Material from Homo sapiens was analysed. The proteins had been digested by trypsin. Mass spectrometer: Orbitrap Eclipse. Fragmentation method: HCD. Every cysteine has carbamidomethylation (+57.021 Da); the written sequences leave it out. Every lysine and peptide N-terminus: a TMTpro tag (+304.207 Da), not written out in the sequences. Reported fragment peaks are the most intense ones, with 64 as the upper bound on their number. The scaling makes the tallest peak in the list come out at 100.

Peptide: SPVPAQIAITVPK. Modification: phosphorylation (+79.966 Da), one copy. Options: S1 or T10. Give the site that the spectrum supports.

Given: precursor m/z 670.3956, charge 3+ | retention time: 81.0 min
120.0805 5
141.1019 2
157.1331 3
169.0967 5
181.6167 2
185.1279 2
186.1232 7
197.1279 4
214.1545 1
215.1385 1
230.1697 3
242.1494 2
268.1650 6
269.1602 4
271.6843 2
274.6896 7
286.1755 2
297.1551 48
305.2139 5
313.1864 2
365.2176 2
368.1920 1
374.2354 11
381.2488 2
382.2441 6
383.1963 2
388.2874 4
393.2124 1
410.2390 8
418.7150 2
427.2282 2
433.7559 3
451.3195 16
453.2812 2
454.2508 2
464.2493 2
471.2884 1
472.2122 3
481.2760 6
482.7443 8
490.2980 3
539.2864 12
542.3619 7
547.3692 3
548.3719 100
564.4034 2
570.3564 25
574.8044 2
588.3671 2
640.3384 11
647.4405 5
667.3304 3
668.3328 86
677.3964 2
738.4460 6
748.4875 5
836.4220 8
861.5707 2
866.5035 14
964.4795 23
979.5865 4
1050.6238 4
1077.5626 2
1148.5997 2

The modified site is S1, giving S(+79.97)PVPAQIAITVPK. Judged by b3 at 668.3328, b5 at 836.4220 and b6 at 964.4795, the fit is to S1 and not to T10.

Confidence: near certain, 99%
Peak labels: y1 at 451.3195, y2 at 548.3719, y2++ at 274.6896, y3 at 647.4405, y4 at 748.4875, y5 at 861.5707, b1 at 472.2122, b3 at 668.3328, b5 at 836.4220, b6 at 964.4795, b7 at 1077.5626, b8 at 1148.5997, b2-H3PO4 at 471.2884, b3-H3PO4 at 570.3564, b5-H3PO4 at 738.4460, b6-H3PO4 at 866.5035, b7-H3PO4 at 979.5865, b8-H3PO4 at 1050.6238, a3 at 640.3384, PA-CO internal at 141.1019, IA-CO internal at 157.1331, PA internal at 169.0967, IA internal at 185.1279, PV internal at 197.1279, QI-CO internal at 214.1545, IT internal at 215.1385, QI internal at 242.1494, VPA internal at 268.1650, AIT internal at 286.1755, PAQ internal at 297.1551, AQI internal at 313.1864, PVPA internal at 365.2176, PAQI internal at 410.2390, PAQIA internal at 481.2760, whole tag at 305.2139